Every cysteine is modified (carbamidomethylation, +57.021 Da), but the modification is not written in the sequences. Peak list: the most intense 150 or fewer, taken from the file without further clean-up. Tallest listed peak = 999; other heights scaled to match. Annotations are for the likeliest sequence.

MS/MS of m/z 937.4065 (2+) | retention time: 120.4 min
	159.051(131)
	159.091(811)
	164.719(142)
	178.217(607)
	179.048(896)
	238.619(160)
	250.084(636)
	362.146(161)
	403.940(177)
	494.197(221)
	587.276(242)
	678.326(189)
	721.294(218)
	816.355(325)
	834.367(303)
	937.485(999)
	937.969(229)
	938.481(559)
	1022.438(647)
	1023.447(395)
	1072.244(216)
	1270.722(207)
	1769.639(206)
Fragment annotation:
- 179.05: y1
- 250.08: y2
- 1022.44: y9
- 494.20: b5
- 721.29: b8-H2O
- 834.37: b9-H2O
- 159.09: immonium W
- 1023.45: y9 iso1
Call: SGM[Oxidation]TTGSTLPVEGGFWAC
Estimated probability: 0.60

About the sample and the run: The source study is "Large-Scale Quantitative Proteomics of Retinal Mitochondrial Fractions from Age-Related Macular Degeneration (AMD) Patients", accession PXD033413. Source species: Homo sapiens. The sample: material: retinal pigment epithelium, organelle-enriched fraction; clinical group: no AMD (Minnesota Grading System stage 1). Proteolysis was carried out with trypsin. The measurements were made on Orbitrap Fusion Lumos.